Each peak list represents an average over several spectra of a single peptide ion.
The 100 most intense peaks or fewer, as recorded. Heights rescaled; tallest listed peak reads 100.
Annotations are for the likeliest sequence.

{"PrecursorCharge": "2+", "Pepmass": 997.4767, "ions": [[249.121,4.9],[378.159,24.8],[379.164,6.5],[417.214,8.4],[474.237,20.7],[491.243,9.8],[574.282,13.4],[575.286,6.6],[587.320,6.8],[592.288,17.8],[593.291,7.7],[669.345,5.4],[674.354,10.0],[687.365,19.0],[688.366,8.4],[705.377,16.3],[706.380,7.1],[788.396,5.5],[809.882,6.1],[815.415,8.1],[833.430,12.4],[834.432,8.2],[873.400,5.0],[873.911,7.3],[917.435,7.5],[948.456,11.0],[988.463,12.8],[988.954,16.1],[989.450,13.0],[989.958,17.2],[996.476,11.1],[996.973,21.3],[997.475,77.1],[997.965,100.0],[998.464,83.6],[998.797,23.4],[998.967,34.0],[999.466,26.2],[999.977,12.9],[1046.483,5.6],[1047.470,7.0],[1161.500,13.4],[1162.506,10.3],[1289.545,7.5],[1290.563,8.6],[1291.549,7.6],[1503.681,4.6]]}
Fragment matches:
  417.214 y4
  474.237 y5
  587.320 y6
  674.354 y7
  788.396 y8
  917.435 y9
  1046.483 y10
  1161.500 y11
  1289.545 y12
  1503.681 y14
  873.400 y16^2+
  249.121 b2
  378.159 b3
  491.243 b4
  592.288 b5
  705.377 b6
  833.430 b7
  948.456 b8
  574.282 b5-H2O
  687.365 b6-H2O
  815.415 b7-H2O
  988.463 p-H2O^2+
  997.475 p^2+
  379.164 b3 iso1
  575.286 b5-H2O iso1
  593.291 b5 iso1
  688.366 b6-H2O iso1
  706.380 b6 iso1
  834.432 b7 iso1
  873.911 y16^2+ iso1
  988.954 p-H2O^2+ iso1
  989.450 p-H2O^2+ iso2
  989.958 p-H2O^2+ iso3
  997.965 p^2+ iso1
  998.464 p^2+ iso2
  998.967 p^2+ iso3
  1047.470 y10 iso1
  1162.506 y11 iso1
  1290.563 y12 iso1
  1291.549 y12 iso2
Hits: {"TFEITLQDEENSLGGGQR": "very high, 99%"}
Modified residues: none
Intensity explained: 86%
Cleavages seen: 13 of 17

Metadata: Species of origin: Zea mays. The data were collected using CID fragmentation.